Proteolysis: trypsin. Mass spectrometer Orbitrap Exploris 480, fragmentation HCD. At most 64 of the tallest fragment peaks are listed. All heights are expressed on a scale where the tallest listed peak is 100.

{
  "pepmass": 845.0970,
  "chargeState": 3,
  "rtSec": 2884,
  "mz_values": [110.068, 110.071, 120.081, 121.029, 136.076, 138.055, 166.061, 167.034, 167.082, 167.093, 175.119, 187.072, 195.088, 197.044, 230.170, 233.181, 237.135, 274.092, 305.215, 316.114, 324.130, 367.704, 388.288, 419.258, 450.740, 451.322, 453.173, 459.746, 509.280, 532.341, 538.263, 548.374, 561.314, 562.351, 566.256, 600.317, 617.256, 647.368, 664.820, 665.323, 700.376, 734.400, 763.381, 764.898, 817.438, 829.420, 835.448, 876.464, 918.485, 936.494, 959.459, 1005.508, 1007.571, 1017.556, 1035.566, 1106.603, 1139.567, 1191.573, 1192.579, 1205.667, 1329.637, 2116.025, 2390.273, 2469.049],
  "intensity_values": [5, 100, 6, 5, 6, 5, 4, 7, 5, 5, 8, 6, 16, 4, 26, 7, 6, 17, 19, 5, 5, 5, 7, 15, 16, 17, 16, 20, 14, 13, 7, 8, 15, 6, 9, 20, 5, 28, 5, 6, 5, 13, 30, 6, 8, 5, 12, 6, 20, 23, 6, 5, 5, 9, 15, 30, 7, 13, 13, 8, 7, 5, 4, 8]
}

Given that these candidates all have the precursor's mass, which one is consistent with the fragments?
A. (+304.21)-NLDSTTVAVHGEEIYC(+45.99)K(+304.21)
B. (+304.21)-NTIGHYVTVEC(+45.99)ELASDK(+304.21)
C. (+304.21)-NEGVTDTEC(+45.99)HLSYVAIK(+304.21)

(+304.21)-NLDSTTVAVHGEEIYC(+45.99)K(+304.21), choice A. Matches (b and y ions) = 19 for A, 2 for B and 2 for C.

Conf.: 0.99
Identified fragments: 110.071 imm(H) | 136.076 imm(Y) | 167.093 internal-HG-CO | 187.072 internal-GE | 195.088 internal-HG | 237.135 internal-VH | 305.215 intact tag | 316.114 internal-GEE | 324.130 internal-HGE | 419.258 b1 | 451.322 y1 | 453.173 internal-HGEE | 532.341 b2 | 600.317 y2 | 647.368 b3 | 664.820 y8++ | 665.323 y8++ 13C | 700.376 b11++ | 734.400 b4 | 763.381 y3 | 764.898 b12++ | 817.438 b5-H2O | 829.420 b13++ | 835.448 b5 | 876.464 y4 | 918.485 b6-H2O | 936.494 b6 | 1005.508 y5 | 1007.571 a7 | 1017.556 b7-H2O | 1035.566 b7 | 1106.603 b8 | 1191.573 y7 | 1192.579 y7 13C | 1205.667 b9